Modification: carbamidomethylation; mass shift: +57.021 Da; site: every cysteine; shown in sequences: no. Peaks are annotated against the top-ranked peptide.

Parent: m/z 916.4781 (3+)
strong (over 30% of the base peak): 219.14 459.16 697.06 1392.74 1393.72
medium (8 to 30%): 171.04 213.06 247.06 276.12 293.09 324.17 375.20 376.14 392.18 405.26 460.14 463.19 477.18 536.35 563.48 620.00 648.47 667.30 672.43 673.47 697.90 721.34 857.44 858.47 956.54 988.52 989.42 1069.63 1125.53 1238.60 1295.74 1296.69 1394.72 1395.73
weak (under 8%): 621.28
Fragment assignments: none
Proposed peptides: no reliable match

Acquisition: The sample was prepared from Homo sapiens. Acquisition was done on Orbitrap Fusion. Fragment masses are of low resolution, good to about 0.5 m/z.